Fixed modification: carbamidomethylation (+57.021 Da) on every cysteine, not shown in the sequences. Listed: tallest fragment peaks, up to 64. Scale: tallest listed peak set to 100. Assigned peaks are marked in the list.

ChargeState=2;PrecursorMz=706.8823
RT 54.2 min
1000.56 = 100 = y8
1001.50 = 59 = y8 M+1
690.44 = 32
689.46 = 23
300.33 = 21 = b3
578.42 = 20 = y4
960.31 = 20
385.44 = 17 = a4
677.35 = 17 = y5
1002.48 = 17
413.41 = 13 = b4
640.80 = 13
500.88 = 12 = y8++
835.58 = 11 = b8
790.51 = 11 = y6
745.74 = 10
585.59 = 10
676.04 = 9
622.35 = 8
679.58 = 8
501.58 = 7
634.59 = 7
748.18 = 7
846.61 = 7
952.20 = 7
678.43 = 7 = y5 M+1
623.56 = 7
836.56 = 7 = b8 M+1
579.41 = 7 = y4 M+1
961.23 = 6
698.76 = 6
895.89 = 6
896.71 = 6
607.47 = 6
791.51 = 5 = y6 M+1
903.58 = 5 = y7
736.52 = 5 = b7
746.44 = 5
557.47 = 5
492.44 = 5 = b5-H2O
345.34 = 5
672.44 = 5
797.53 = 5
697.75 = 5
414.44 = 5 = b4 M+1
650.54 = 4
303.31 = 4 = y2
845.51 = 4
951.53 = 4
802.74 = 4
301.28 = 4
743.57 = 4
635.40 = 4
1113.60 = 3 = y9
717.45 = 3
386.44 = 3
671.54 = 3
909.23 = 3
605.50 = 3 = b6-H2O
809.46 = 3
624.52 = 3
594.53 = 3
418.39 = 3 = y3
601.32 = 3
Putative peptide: ALDIPILVCDQR (99%)
Chemical formula: C61H105N17O19S
Monoisotopic mass: 1411.7493 Da
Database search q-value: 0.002

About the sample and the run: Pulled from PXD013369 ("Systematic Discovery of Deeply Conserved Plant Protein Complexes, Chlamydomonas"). Sample source (organism): Chlamydomonas reinhardtii. Experimental condition: run type: fraction series; material: whole cells; fraction: 50. Enzymatic digestion was performed using trypsin. Acquired with CID fragmentation. Fragment m/z values are accurate only to about 0.5.